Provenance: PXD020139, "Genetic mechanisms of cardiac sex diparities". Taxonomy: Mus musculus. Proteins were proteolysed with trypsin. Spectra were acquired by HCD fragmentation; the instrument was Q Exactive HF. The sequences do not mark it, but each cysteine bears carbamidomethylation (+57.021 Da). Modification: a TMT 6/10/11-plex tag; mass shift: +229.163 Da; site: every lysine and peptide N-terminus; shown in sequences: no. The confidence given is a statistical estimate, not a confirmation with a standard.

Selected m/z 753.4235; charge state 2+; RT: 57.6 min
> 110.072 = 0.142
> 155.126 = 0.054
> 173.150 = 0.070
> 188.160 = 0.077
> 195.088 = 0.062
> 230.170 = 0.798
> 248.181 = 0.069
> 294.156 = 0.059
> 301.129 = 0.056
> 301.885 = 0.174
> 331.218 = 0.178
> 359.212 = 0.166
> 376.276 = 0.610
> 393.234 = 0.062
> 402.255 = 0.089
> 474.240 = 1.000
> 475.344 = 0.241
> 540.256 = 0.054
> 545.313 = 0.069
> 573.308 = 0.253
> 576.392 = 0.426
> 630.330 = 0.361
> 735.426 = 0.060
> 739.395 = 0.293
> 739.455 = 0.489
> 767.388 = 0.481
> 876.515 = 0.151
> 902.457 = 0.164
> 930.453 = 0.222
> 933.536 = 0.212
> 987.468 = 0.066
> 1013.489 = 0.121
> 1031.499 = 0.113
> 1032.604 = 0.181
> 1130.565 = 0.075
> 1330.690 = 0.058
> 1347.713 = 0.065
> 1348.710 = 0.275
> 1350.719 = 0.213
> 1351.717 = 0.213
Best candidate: EDVGHYTVK
Certainty: almost certain, 99%
Modified residues: only the fixed ones | Calculated monoisotopic mass: 1504.8291 Da | Error: +2.2 ppm | Matched intensity: 81% | Source protein: Titin (Ttn, A2ASS6) | Residues: 24002-24010 | Organism: Mus musculus | Neutral mass: 1504.832 Da | Stretches of unproven order: none
Peak assignments:
immonium H 110.072
int(GH) 195.088
whole tag 230.170
int(VGH) 294.156
int(HY) 301.129
a1 331.218
b1 359.212
y1 376.276
b2 474.240
y2 475.344
a3 545.313
b3 573.308
y3 576.392
b4 630.330
a5 739.395
y4 739.455
b5 767.388
y5 876.515
a6 902.457
b6 930.453
y6 933.536
b7-H2O 1013.489
b7 1031.499
y7 1032.604
b8 1130.565